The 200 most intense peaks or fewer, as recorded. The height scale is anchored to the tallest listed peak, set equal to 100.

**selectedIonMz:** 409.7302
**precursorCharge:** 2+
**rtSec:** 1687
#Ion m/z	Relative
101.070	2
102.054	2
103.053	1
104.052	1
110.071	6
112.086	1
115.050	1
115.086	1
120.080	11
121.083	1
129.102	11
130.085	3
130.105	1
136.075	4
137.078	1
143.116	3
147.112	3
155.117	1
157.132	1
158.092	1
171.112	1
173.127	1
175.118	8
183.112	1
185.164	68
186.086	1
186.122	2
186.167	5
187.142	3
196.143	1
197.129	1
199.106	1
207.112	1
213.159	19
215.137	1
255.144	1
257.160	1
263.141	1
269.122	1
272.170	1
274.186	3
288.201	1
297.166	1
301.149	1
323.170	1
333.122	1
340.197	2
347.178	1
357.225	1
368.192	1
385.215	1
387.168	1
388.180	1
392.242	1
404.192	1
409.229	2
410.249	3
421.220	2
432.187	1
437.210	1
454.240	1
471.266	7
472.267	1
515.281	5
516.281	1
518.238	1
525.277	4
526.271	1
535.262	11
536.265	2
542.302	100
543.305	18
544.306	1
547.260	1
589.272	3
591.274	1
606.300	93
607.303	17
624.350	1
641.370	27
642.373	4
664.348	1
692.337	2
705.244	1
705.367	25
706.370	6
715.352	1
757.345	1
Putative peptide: IVANM(ox)VR
ID confidence: confident
Modified residues: oxidation on M5; Theoretical neutral mass: 817.4480 Da; Bonds covered: 6 of 6; Source protein: MinD-related protein (VC_2067, Q9KQD3); Protein positions: 208-214; Taxon: Vibrio cholerae
Matched peaks: 542.30 (y(5)-CH4SO), 606.30 (y(5)), 185.16 (a(2)), 641.37 (y(6)-CH4SO), 705.37 (y(6)), 213.16 (b(2)), 543.31 (y(5)-CH4SO iso1), 607.30 (y(5) iso1), 535.26 (y(4)), 175.12 (y(1)), 471.27 (y(4)-CH4SO), 706.37 (y(6) iso1), 186.17 (a(2) iso1), 642.37 (y(6)-CH4SO iso1), 589.27 (y(5)-NH3), 274.19 (y(2)), 143.12 (int. VA-CO), 536.27 (y(4) iso1), 421.22 (y(3)), 171.11 (int. VA), 472.27 (y(4)-CH4SO iso1), 404.19 (y(3)-NH3), 257.16 (y(2)-NH3), 518.24 (y(4)-NH3), 333.12 (int. ANM(ox)), 158.09 (y(1)-NH3), 357.23 (y(3)-CH4SO), 432.19 (int. VANM(ox)), 112.09 (R-NH3 immonium), 544.31 (y(5)-CH4SO iso2), 186.09 (int. AN), 104.05 (M immonium)

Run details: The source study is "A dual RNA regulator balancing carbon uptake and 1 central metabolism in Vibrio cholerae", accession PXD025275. This one is from Vibrio cholerae O1 biovar El Tor str. N16961. The sample: material: cell lysate immunoprecipitate; genotype: wild type with SPA-tagged vcdP over-expression plasmid; treatment: anti-FLAG pull-down; medium: LB; time: mid-log phase. Protease: trypsin. Spectra from Q Exactive Plus, fragmentation method HCD.